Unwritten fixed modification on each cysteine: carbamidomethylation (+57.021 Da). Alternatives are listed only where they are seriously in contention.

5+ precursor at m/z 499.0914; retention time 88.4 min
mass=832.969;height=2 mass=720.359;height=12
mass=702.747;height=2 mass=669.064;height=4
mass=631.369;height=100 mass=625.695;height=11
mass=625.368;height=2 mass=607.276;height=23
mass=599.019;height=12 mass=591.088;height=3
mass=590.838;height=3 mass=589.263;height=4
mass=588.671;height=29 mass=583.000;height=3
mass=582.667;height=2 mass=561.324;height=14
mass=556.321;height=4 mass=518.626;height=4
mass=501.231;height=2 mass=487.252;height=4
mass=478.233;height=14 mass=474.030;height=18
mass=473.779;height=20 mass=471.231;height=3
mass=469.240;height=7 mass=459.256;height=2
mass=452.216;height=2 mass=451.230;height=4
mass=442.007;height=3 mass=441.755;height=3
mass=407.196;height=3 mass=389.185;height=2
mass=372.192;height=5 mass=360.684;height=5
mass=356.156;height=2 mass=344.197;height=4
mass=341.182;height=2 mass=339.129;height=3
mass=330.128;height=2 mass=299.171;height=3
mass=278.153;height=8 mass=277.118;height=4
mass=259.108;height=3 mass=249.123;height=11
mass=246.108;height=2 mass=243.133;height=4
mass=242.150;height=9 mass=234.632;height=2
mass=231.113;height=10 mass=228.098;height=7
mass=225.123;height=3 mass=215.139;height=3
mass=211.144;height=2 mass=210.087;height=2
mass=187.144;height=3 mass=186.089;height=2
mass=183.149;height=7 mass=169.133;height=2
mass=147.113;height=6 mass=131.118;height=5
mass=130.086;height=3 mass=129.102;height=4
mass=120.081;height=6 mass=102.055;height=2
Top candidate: IQGSTIPINQARPNRNLTLTRK
Conf.: good
Modified residues: none; Calculated monoisotopic mass: 2490.4143 Da; Protein's organism: Homo sapiens; Residues whose order the peaks leave open: I1-Q2, N9-R21
Explained peaks:
147.11 → y1 +K
561.32 → y14+++
599.02 → y15+++ +I
631.37 → y16+++ +P
669.06 → y17+++ +I
702.75 → y18+++ +T
242.15 → b2 +IQ
299.17 → b3 +G
487.25 → b5 +ST
129.10 → y1-H2O
130.09 → y1-NH3
832.97 → y14-NH3++
225.12 → b2-NH3
469.24 → b5-H2O
459.26 → a5
228.10 → int(GST-H2O)
246.11 → int(GST)

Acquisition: Sample: Homo sapiens. Sample details: method: Q Exactive, LC-MS/MS. Proteolysis was carried out with trypsin. Ion dissociation was performed by HCD.